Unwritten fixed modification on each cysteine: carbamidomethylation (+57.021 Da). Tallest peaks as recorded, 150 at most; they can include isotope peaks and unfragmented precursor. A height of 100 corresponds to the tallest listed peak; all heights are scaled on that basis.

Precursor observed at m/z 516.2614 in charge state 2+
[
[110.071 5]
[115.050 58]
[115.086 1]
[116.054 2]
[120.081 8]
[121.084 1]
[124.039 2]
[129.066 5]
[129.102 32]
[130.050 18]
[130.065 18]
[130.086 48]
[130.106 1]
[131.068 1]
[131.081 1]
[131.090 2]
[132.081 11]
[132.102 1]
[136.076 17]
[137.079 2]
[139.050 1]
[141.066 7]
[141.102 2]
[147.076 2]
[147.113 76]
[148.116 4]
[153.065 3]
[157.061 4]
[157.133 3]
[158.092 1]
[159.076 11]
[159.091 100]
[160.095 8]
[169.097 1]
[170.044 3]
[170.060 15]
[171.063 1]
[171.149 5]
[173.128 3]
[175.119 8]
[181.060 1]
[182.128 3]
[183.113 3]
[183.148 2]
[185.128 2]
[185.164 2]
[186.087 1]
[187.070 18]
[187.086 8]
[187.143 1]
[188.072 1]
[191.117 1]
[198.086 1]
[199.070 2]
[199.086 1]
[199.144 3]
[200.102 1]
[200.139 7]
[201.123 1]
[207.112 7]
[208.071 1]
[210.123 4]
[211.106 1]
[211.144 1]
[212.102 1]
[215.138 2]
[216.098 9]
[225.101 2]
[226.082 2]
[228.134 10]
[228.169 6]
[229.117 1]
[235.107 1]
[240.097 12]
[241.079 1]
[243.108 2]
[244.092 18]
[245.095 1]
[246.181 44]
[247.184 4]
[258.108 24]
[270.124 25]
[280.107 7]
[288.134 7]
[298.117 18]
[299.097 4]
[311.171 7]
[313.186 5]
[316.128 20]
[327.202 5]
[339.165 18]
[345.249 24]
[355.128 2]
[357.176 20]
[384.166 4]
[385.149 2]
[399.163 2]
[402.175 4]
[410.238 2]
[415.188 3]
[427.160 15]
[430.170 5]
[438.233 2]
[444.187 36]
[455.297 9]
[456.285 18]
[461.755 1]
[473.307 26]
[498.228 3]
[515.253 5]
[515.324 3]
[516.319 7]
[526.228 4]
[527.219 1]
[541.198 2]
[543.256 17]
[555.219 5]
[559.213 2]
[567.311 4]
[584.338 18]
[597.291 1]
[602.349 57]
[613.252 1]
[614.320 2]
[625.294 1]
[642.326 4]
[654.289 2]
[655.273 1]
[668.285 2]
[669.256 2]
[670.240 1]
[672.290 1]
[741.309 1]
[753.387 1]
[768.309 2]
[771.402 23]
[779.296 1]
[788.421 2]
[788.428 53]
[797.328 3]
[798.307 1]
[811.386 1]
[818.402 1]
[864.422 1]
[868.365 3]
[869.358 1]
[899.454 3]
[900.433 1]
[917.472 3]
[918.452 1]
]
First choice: GGEWEQVVK
Conf.: high, 99%
PTMs: none | Molecular formula: C46H70N12O15 | Mass error: -0.1 ppm | Explained intensity: 72% | Cleavages seen: 7 of 8 | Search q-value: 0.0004
Identified fragments: 147.11 = y1; 246.18 = y2; 345.25 = y3; 473.31 = y4; 602.35 = y5; 788.43 = y6; 917.47 = y7; 115.05 = b2; 244.09 = b3; 430.17 = b4; 559.21 = b5; 129.10 = y1-H2O; 130.09 = y1-NH3; 228.17 = y2-H2O; 455.30 = y4-H2O; 456.29 = y4-NH3; 584.34 = y5-H2O; 771.40 = y6-NH3; 899.45 = y7-H2O; 226.08 = b3-H2O; 541.20 = b5-H2O; 669.26 = b6-H2O; 670.24 = b6-NH3; 216.10 = a3; 402.18 = a4; 159.08 = GE-CO internal; 171.15 = VV-CO internal; 187.07 = GE internal; 199.14 = VV internal; 200.14 = QV-CO internal; 228.13 = QV internal; 240.10 = EQ-H2O internal; 258.11 = EQ internal; 288.13 = EW-CO internal; 298.12 = EW-H2O internal; 316.13 = EW internal; 327.20 = QVV internal; 339.17 = EQV-H2O internal; 357.18 = EQV internal; 444.19 = WEQ internal; 543.26 = WEQV internal; 159.09 = immonium W; 116.05 = b2 13C; 148.12 = y1 13C; 160.10 = immonium W 13C; 188.07 = GE internal 13C; 245.10 = b3 13C; 247.18 = y2 13C

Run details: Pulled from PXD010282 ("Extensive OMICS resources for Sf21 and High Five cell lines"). The study's record names Spodoptera frugiperda and Trichoplusia ni. Sample details: strain: Sf21; material: cells; extract: tryptic peptides, high pH reversed-phase prefractionated; method: MaxQuant Andromeda peak list, HCD FTMS. The sample was digested using trypsin. The software merged each recognised isotope cluster into one peak at charge 1.